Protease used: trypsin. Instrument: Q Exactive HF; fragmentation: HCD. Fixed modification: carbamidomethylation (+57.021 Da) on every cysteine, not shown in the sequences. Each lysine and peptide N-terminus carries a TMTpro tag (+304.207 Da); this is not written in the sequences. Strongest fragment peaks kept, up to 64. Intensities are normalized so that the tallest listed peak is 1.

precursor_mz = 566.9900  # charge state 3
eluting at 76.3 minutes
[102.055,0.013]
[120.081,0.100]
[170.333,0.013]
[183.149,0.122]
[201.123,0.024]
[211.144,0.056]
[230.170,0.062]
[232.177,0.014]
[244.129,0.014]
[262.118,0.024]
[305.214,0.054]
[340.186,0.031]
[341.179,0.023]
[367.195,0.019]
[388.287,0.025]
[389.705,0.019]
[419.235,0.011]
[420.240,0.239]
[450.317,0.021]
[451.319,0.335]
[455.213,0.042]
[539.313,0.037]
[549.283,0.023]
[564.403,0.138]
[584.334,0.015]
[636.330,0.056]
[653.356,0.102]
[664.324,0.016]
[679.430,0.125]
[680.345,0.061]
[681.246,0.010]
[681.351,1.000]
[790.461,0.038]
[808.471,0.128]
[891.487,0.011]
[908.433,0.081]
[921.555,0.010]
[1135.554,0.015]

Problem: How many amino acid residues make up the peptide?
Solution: Number of residues: 9.

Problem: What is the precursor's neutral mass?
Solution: A neutral mass of 1697.948 Da follows from (m/z − 1.00728) × 3.

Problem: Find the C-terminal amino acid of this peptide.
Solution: K = lysine.

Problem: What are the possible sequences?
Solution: DFNPLEDLK
Match confidence: confident
Next best: n/a

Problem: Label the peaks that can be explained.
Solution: {"681.351": "b3", "451.319": "y1", "420.240": "b1", "564.403": "y2", "808.471": "y4", "679.430": "y3", "183.149": "internal PL-28", "653.356": "a3", "120.081": "Imm-F", "211.144": "internal PL", "305.214": "tag ion", "455.213": "internal PLED", "790.461": "y4-18", "539.313": "a2", "340.186": "internal PLE", "262.118": "internal FN", "664.324": "b3-17", "1135.554": "b7", "102.055": "Imm-E", "891.487": "b5", "921.555": "y5"}

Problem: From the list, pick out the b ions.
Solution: b1, b3, b5 and b7.

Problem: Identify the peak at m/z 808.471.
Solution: Ion y4 is the peak at m/z 808.471: the last 4 residues (EDLK), charge 1+.

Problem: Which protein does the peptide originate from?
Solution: Bifunctional 3-dehydroquinate dehydratase/shikimate dehydrogenase, chloroplastic (EMB3004, Q9SQT8), residues 132 to 140 (other genes whose proteins hold it: 2).

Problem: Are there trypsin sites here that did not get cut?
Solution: Zero missed sites.